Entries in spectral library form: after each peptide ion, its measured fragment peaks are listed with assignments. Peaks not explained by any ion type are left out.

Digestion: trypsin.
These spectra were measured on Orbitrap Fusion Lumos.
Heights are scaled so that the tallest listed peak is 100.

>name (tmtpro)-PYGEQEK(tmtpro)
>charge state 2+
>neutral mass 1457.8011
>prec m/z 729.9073
|m/z|rel. int. (%)|Annotation|
|---:|---:|---:|
|305.214|84|intact tag|
|451.321|100|y1|
|537.335|43|a2|
|565.330|74|b2|
|580.361|31|y2|
|622.349|30|b3|
|691.397|24|y3-17|
|708.420|50|y3|
|720.900|26|parent-18^2|
|751.393|97|b4|
|879.454|36|b5|
|894.483|91|y5|
|1008.494|58|b6|
|1057.542|21|y6|
//
Chance of being right: 99%

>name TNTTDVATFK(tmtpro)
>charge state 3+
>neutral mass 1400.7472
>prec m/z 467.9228
|m/z|rel. int. (%)|Annotation|
|---:|---:|---:|
|120.081|40|immonium F|
|216.097|12|b2|
|217.082|2|internal-TD|
|221.128|12|internal-TF-28|
|249.123|3|internal-TF|
|299.134|4|b3-18|
|299.698|5|y2^2|
|300.118|8|b3-17|
|305.213|13|intact tag|
|317.145|5|b3|
|318.129|8|internal-TTD|
|376.735|9|y4-18^2|
|400.183|4|b4-18|
|432.175|3|internal-NTTD|
|451.320|100|y1|
|515.210|9|b5-18|
|533.219|7|b5|
|598.390|34|y2|
|614.277|4|b6-18|
|632.287|2|b6|
|686.304|3|b7-17|
|699.438|10|y3|
|752.464|7|y4-18|
//
Chance of being right: 99%

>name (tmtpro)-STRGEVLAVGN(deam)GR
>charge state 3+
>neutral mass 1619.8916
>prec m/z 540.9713
|m/z|rel. int. (%)|Annotation|
|---:|---:|---:|
|175.119|9|y1|
|215.114|6|y2-17|
|232.140|100|y2|
|325.202|2|b3^2|
|329.156|7|y3-18|
|330.139|6|y3-17|
|345.199|3|b4-17^2|
|347.167|7|y3|
|387.162|9|y4-17|
|392.245|2|b1|
|404.189|11|y4|
|409.720|3|b5-17^2|
|418.233|8|b5^2|
|459.255|2|b6-17^2|
|467.767|4|b6^2|
|503.256|8|y5|
|524.310|12|b7^2|
|559.828|16|b8^2|
|574.293|17|y6|
|609.362|9|b9^2|
|637.871|7|b10^2|
|687.378|11|y7|
|695.386|24|b11^2|
|695.888|27|b11^2+i|
|818.432|16|b5-17|
|915.485|2|y9|
|917.500|6|b6-17|
|972.510|8|y10|
|1030.583|1|b7-17|
|1031.591|2|b7-17+i|
|1118.637|2|b8|
//
Chance of being right: 99%

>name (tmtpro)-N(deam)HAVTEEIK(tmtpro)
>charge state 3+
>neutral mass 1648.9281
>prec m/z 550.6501
|m/z|rel. int. (%)|Annotation|
|---:|---:|---:|
|110.071|9|immonium H|
|279.154|100|b2^2|
|305.214|8|intact tag|
|314.672|53|b3^2|
|360.140|6|internal-TEE|
|364.206|15|b4^2|
|405.725|20|b5-18^2|
|414.731|6|b5^2|
|420.242|24|b1|
|451.320|55|y1|
|470.245|7|b6-18^2|
|479.252|10|b6^2|
|543.773|6|b7^2|
|557.299|21|b2|
|564.404|23|y2|
|600.343|2|a3|
|615.858|2|y8^2|
|628.337|19|b3|
|675.436|5|y3-18|
|693.447|16|y3|
|699.414|2|a4|
|727.408|6|b4|
|804.485|4|y4-18|
|822.489|8|y4|
|905.531|2|y5-18|
|923.538|17|y5|
|1022.606|2|y6|
//
Chance of being right: 99%

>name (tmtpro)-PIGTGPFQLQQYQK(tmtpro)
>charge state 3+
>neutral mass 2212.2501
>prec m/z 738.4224
|m/z|rel. int. (%)|Annotation|
|---:|---:|---:|
|305.214|29|intact tag|
|373.186|30|internal-PFQ|
|451.319|92|y1|
|487.355|12|a2|
|515.351|41|b2|
|572.376|14|b3|
|579.378|32|y2|
|645.430|17|a4|
|673.421|34|b4|
|730.441|100|b5|
|742.440|53|y3|
|853.472|24|y4-17|
|870.500|31|y4|
|974.565|24|b7|
|981.533|21|y5-17|
|998.548|13|y5|
|1102.618|39|b8|
|1215.713|17|b9|
//
Chance of being right: 99%

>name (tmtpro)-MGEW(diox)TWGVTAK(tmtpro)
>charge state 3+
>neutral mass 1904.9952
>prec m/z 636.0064
|m/z|rel. int. (%)|Annotation|
|---:|---:|---:|
|159.092|56|immonium W|
|244.108|6|internal-WG|
|258.145|5|internal-GVT|
|260.139|4|internal-TW-28|
|288.135|3|internal-TW|
|302.114|3|internal-W(diox)T-18|
|305.213|9|intact tag|
|312.204|2|y3^2|
|320.124|2|internal-W(diox)T|
|436.255|25|b1|
|451.320|85|y1|
|493.275|10|b2|
|522.357|74|y2|
|605.396|7|y3-18|
|622.319|29|b3|
|623.404|100|y3|
|722.470|14|y4|
|761.485|3|y5-18|
|779.495|25|y5|
|812.390|10|a4|
|840.387|44|b4|
|913.440|14|a5|
|923.424|18|b5-18|
|941.436|47|b5|
|965.573|3|y6|
|1099.519|7|a6|
|1127.513|4|b6|
|1184.537|21|b7|
//
Chance of being right: 90%